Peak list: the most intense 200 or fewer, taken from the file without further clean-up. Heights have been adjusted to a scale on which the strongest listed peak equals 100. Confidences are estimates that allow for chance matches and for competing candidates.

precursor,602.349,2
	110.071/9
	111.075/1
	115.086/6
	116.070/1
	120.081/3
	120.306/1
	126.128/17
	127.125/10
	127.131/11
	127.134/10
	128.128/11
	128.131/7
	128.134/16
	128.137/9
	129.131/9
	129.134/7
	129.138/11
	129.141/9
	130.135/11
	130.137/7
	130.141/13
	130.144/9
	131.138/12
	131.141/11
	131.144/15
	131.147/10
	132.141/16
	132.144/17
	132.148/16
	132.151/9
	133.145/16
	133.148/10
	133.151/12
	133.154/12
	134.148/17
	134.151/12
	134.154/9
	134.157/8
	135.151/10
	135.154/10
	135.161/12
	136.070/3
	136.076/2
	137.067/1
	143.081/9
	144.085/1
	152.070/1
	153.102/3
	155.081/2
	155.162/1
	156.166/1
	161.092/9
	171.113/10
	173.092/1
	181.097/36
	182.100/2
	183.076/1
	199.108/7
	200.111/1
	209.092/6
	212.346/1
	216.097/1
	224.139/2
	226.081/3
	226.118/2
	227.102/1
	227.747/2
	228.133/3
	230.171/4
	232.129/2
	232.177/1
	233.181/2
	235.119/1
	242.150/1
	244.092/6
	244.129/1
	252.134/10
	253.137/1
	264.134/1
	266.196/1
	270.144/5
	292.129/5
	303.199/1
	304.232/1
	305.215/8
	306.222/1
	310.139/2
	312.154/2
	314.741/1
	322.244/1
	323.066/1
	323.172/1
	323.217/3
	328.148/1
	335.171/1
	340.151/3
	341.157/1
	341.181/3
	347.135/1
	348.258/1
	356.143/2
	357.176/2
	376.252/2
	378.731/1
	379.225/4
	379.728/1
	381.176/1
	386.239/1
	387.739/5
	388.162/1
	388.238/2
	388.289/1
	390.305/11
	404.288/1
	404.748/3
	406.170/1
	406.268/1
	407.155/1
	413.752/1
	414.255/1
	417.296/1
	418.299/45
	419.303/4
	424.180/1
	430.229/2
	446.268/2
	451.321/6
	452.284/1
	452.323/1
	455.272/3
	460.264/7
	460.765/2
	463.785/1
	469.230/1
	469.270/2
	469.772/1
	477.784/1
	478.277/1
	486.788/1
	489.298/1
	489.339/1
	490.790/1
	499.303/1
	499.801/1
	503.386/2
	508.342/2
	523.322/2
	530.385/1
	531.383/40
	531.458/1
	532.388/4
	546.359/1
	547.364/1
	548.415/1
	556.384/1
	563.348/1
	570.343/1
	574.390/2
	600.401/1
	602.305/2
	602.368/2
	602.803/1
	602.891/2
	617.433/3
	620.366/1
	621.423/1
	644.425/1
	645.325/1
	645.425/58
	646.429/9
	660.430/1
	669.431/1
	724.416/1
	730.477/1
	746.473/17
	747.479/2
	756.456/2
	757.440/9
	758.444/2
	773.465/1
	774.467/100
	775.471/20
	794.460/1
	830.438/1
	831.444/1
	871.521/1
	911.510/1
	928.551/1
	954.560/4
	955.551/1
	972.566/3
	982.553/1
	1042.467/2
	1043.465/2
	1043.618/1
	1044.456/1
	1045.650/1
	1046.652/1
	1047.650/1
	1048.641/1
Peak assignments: 161.092: y2, 232.129: y3, 430.229: y5, 418.299: b1, 531.383: b2, 645.425: b3, 774.467: b4, 871.521: b5, 972.566: b6, 143.081: y2-H2O, 756.456: b4-H2O, 757.440: b4-NH3, 954.560: b6-H2O, 390.305: a1, 503.386: a2, 617.433: a3, 746.473: a4, 155.081: TA-H2O internal, 171.113: PT-CO internal, 173.092: TA internal, 181.097: PT-H2O internal, 199.108: PT internal, 209.092: EP-H2O internal, 216.097: NE-CO internal, 226.081: NE-H2O internal, 226.118: TAA-H2O internal, 227.102: EP internal, 228.133: IN internal, 244.092: NE internal, 244.129: TAA internal, 252.134: PTA-H2O internal, 270.144: PTA internal, 310.139: EPT-H2O internal, 328.148: EPT internal, 341.181: PTAA internal, 357.176: INE internal, 305.215: tag ion, 126.128: reporter, 127.125: reporter, 127.131: reporter, 127.134: reporter, 128.128: reporter, 128.131: reporter, 128.134: reporter, 128.137: reporter, 129.131: reporter, 129.134: reporter, 129.138: reporter, 129.141: reporter, 130.135: reporter, 130.137: reporter, 130.141: reporter, 130.144: reporter, 131.138: reporter, 131.141: reporter, 131.144: reporter, 131.147: reporter, 132.141: reporter, 132.144: reporter, 132.148: reporter, 132.151: reporter, 133.145: reporter, 133.148: reporter, 133.151: reporter, 133.154: reporter, 134.148: reporter, 134.151: reporter, 134.154: reporter, 134.157: reporter, 135.151: reporter, 135.154: reporter, 135.161: reporter, 144.085: y2-H2O 13C, 182.100: PT-H2O internal 13C, 200.111: PT internal 13C, 253.137: PTA-H2O internal 13C, 306.222: tag ion 13C, 419.303: b1 13C, 532.388: b2 13C, 646.429: b3 13C, 747.479: a4 13C, 758.444: b4-NH3 13C, 775.471: b4 13C
Proposed sequence: [+304.2071]-IINEPTAAA
Confidence in the match: confident, 99%
Formula: C47[13C]7H91N11[15N]2O17; Calculated mass: 1202.6831 Da; Share of listed intensity explained: 83%; Residues whose order the peaks leave open: none

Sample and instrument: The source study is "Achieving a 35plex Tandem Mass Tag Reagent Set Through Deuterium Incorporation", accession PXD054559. Source organism: Homo sapiens. Enzymatic digestion was performed using trypsin. Spectra were acquired by HCD fragmentation.